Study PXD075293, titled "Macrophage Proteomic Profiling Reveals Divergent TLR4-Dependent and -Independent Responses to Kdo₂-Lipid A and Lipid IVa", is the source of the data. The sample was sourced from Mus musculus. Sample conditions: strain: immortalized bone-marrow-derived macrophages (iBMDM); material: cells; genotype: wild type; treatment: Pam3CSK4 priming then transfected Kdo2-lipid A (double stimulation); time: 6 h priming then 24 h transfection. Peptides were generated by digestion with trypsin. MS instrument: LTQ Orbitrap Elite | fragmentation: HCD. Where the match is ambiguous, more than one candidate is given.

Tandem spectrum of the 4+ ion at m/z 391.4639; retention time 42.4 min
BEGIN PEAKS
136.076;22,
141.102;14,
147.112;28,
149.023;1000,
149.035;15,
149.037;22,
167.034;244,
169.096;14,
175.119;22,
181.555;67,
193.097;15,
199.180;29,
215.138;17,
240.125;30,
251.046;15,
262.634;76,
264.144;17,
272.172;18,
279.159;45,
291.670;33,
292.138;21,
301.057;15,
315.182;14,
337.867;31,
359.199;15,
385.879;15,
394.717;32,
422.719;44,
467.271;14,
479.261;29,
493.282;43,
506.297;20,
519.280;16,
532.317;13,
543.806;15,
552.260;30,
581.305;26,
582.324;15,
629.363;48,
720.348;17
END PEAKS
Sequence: [+57.0215]-PHPYPALTPEQKK
P(correct): 35%
Alternative assignments: something unlisted [65%]
Observed mass: 1561.826 Da
Assignments:
- imm. Y, 136.076
- y1, 147.112
- a2, 264.144
- b2, 292.138
- y5^2, 315.182
- y9^3, 337.867
- y9^2, 506.297
- y4, 532.317
- b4, 552.260
- y5, 629.363
- b6, 720.348